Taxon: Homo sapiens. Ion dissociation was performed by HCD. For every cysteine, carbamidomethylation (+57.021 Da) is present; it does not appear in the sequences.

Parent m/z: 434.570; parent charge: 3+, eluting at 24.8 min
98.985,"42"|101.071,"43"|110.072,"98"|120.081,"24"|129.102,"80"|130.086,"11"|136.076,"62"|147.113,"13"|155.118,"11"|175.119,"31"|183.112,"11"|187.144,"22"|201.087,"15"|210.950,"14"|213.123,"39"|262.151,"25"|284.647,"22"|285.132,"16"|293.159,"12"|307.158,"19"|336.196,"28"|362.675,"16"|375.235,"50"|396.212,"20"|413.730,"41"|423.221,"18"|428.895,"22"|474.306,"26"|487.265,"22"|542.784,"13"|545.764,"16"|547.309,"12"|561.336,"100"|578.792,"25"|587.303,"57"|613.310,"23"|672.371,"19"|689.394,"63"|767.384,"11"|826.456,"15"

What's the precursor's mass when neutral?
Subtract 1.00728 from the m/z and multiply the result by 3: 1300.688 Da.

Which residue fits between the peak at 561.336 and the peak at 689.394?
Taking the difference yields 128.058, in agreement with glutamine (Q), residue mass 128.059.

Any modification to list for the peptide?
The answer is no.

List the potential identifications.
KAEFHQSVISR, high

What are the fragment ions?
immonium Q at 101.071; immonium H at 110.072; immonium F at 120.081; y1+ at 175.119; b2-NH3+ at 183.112; internal AE at 201.087; y2+ at 262.151; b5++ at 307.158; y6-H2O++ at 336.196; b6-NH3++ at 362.675; y3+ at 375.235; y7++ at 413.730; precursor-NH3+++ at 428.895; y4+ at 474.306; y8++ at 487.265; y9-H2O++ at 542.784; y5+ at 561.336; y10-NH3++ at 578.792; y10++ at 587.303; b5+ at 613.310; y6-NH3+ at 672.371; y6+ at 689.394; y7+ at 826.456